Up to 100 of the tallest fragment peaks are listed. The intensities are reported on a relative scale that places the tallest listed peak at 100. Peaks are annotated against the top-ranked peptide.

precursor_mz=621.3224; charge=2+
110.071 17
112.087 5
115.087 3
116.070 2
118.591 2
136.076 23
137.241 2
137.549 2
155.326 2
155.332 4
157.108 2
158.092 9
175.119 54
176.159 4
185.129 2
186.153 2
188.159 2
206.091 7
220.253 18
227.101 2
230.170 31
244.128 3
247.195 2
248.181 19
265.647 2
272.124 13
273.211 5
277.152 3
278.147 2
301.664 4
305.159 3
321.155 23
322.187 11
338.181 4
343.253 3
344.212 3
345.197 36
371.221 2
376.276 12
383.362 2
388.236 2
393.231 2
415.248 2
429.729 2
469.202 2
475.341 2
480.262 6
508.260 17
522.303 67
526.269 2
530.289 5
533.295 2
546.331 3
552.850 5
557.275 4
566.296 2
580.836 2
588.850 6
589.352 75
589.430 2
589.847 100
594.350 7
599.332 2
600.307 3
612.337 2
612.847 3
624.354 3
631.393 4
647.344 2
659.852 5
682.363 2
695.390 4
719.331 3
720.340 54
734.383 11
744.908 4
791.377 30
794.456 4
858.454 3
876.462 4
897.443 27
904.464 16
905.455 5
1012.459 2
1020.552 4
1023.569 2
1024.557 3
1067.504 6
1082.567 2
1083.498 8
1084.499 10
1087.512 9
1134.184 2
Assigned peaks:
m/z 522.303: y4
m/z 720.340: b4
m/z 175.119: y1
m/z 345.197: b1
m/z 230.170: cleaved tag
m/z 791.377: b5
m/z 897.443: y7
m/z 321.155: y2-NH3
m/z 136.076: immonium Y
m/z 508.260: b2
m/z 904.464: b6
m/z 734.383: y6
m/z 158.092: y1-NH3
m/z 480.262: a2
m/z 112.087: immonium R-NH3
m/z 338.181: y2
m/z 876.462: a6
m/z 277.152: int(IY)
m/z 185.129: int(AI)
m/z 157.108: y1-H2O
Sequence: (+229.16)-DYPDAIYR
ID confidence: very strong
Modifications: a TMT 6/10/11-plex tag on the N-terminus
Monoisotopic mass: 1240.6291 Da
Error: +0.9 ppm
Share of listed intensity explained: 47%
Bonds covered: 6 of 7
Organism: Oceanidesulfovibrio marinus
Measured neutral mass: 1240.630 Da
Order taken from the database: P3-D4

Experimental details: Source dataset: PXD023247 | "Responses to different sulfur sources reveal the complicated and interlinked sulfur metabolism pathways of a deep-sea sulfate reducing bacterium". organism=Oceanidesulfovibrio marinus. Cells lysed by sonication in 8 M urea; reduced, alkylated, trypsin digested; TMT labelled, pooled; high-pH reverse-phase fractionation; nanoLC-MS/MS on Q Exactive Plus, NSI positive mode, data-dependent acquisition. Conditions of this sample: run type: fraction series; strain: CS1; material: cells. Digestion of the proteins employed trypsin. The fragmentation method was HCD, and the measurements were made on Q Exactive Plus.